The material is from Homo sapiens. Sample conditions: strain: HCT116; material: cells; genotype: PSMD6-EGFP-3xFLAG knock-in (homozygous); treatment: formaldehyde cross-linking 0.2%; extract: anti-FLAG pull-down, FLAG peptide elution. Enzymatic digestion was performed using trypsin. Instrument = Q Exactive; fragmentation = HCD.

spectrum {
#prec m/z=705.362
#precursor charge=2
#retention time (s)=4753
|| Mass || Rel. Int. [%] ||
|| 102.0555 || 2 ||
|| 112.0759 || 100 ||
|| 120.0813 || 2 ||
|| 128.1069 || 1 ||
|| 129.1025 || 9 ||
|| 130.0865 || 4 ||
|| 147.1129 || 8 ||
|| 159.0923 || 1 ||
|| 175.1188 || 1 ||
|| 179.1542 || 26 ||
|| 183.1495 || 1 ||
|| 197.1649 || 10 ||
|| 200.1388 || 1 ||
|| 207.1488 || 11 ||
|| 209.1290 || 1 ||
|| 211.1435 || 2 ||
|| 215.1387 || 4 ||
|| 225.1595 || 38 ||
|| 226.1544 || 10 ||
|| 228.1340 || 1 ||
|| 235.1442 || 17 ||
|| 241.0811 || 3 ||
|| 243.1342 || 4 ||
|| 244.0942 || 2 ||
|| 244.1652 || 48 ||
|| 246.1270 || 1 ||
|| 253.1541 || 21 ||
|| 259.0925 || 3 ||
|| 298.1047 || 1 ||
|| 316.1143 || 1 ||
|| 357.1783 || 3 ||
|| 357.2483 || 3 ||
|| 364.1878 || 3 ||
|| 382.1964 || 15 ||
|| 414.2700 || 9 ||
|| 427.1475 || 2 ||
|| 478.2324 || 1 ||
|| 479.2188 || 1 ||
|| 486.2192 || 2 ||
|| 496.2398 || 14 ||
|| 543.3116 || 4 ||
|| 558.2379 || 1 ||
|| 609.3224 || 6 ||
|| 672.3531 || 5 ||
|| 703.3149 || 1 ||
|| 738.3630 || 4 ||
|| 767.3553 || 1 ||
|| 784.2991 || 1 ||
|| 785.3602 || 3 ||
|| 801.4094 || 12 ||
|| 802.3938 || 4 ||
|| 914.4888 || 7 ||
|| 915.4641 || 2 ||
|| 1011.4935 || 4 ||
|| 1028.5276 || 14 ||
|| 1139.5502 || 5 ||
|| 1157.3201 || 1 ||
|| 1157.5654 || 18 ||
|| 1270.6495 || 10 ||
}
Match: (ac)-PLENLEEEGLPK
P(correct): 99%
Modifications: acetylation on the N-terminus | Theoretical neutral mass: 1408.7086 Da | Share of listed intensity explained: 83% | Backbone bonds with an ion: 11 of 11 | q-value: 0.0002 | Protein's organism: Homo sapiens | Order taken from the database: none
Fragment ions: {"147.1129": "y1", "244.1652": "y2", "357.2483": "y3", "414.2700": "y4", "543.3116": "y5", "672.3531": "y6", "914.4888": "y8", "1028.5276": "y9", "1157.5654": "y10", "1270.6495": "y11", "253.1541": "b2", "382.1964": "b3", "496.2398": "b4", "609.3224": "b5", "738.3630": "b6", "129.1025": "y1-H2O", "130.0865": "y1-NH3", "226.1544": "y2-H2O", "1011.4935": "y9-NH3", "1139.5502": "y10-H2O", "235.1442": "b2-H2O", "364.1878": "b3-H2O", "478.2324": "b4-H2O", "112.0759": "a1", "225.1595": "a2", "183.1495": "internal-LP-CO", "200.1388": "internal-NL-CO", "211.1435": "internal-LP", "215.1387": "internal-LE-CO", "228.1340": "internal-NL", "241.0811": "internal-EE-H2O", "243.1342": "internal-LE", "244.0942": "internal-EN", "259.0925": "internal-EE", "298.1047": "internal-EEG-H2O", "316.1143": "internal-EEG", "357.1783": "internal-LEN", "486.2192": "internal-ENLE", "102.0555": "imm E"}